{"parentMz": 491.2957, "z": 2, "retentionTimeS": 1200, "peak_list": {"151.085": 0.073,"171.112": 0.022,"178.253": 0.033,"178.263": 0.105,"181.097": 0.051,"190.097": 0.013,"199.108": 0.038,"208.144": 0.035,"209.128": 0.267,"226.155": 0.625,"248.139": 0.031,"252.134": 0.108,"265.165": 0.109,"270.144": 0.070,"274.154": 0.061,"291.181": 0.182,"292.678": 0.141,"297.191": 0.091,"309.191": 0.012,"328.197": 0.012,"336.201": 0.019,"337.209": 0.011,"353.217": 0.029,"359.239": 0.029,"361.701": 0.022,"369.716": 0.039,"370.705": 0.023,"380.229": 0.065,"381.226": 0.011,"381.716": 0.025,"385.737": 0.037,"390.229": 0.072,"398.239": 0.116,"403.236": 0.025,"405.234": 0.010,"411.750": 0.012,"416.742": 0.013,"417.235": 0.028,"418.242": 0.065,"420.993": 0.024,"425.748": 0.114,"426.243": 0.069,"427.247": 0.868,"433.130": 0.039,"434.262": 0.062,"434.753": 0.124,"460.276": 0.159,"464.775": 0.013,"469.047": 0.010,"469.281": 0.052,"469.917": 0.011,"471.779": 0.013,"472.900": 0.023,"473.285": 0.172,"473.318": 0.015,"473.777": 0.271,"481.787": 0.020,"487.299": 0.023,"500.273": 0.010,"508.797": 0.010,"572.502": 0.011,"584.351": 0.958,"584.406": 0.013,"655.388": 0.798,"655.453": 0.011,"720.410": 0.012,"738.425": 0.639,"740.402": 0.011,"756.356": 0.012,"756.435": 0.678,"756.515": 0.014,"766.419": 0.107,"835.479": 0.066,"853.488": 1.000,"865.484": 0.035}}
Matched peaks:
y3: 359.239
y4: 487.299
y5: 584.351
y5^2+: 292.678
y6: 655.388
y6^2+: 328.197
y7: 756.435
y8: 853.488
y8^2+: 427.247
b2: 226.155
b4: 398.239
b7^2+: 390.229
b8^2+: 425.748
y7-H2O: 738.425
y7-H2O^2+: 369.716
y8-H2O: 835.479
y8-H2O^2+: 418.242
b2-H2O: 208.144
b2-NH3: 209.128
b3-H2O: 309.191
b4-H2O: 380.229
b7-H2O^2+: 381.226
b7-NH3^2+: 381.716
b8-H2O^2+: 416.742
b8-NH3^2+: 417.235
int PT-CO: 171.112
int PT-H2O: 181.097
int PT: 199.108
int PTA-H2O: 252.134
int PTA: 270.144
Ranking:
- KPTAPQRAL, 99%
Modifications: none | Formula: C43H76N14O12 | Precursor error: +0.1 ppm | Matched intensity: 76% | Bonds covered: 8 of 8 | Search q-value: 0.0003 | Protein match: RAS guanyl-releasing protein 2 (RASGRP2, Q7LDG7) | Position in protein: 214-222 | Order taken from the database: none

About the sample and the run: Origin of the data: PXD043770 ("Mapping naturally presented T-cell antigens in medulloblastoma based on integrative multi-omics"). Sample source (organism): Homo sapiens. The sample: material: brain tumor tissue; clinical group: medulloblastoma; extract: HLA class I immunoprecipitation (W6/32). The experiment did not involve protease digestion of the sample. Which instrument and fragmentation? Orbitrap Fusion Lumos and CID.